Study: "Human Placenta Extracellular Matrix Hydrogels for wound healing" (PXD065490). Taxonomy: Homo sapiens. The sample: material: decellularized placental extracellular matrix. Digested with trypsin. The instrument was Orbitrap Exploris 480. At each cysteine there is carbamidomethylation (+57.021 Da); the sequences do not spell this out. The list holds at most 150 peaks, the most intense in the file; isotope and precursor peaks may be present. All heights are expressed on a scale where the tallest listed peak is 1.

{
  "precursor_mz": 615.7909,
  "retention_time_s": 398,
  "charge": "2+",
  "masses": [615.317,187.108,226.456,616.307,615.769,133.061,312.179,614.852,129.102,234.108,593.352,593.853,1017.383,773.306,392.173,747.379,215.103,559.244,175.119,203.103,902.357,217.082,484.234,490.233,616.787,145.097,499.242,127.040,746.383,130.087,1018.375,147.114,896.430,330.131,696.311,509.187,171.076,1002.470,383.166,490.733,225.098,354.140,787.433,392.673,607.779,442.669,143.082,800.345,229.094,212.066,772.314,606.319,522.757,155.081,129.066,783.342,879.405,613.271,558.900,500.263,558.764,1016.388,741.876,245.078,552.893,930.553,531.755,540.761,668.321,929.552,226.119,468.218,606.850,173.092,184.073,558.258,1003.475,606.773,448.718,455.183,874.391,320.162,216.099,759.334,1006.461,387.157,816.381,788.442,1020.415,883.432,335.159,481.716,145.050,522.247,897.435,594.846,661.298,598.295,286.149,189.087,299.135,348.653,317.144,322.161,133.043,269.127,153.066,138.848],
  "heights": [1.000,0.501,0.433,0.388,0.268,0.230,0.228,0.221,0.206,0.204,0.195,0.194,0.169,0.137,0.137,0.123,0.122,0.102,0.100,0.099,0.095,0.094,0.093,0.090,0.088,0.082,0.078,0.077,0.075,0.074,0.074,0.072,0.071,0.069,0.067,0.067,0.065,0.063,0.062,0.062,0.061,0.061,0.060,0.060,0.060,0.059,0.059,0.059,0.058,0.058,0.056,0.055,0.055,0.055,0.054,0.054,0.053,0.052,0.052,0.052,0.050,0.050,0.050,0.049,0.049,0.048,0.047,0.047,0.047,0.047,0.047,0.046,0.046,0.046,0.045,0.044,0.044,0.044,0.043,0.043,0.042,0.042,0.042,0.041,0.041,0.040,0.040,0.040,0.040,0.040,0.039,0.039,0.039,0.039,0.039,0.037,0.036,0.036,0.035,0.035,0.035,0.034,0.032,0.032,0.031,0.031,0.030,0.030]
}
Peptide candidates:
* NNKDSHSLTTN 0.99
PTMs: none
Chemical formula: C48H79N17O21
Theoretical neutral mass: 1229.5636 Da
Mass error: +2.9 ppm
Explained intensity: 22%
Bond coverage: 9 of 10
Protein match: Fibrinogen alpha chain (FGA, P02671)
Position in protein: 98-108
Peptide ends: one end was not made by the enzyme
Order not fixed by the main ion series: D4-S5
Peak labels:
133.061	y(1)
212.066	b(2)-17
216.099	y(2)-18
217.082	y(2)-17
229.094	b(2)
234.108	y(2)
317.144	y(3)-18
335.159	y(3)
348.653	b(6)(2+)
383.166	b(7)-18(2+)
392.173	b(7)(2+)
392.673	b(7)(2+) iso1
448.718	b(8)(2+)
455.183	b(4)-17
468.218	int KDSH
490.233	b(9)-18(2+)
490.733	b(9)-18(2+) iso1
499.242	b(9)(2+)
540.761	b(10)-18(2+)
558.764	y(10)(2+)
559.244	b(5)
606.773	precursor-18(2+)
696.311	b(6)
783.342	b(7)
874.391	y(8)
879.405	b(8)-17
896.430	b(8)
897.435	b(8) iso1
1002.470	y(9)
1003.475	y(9) iso1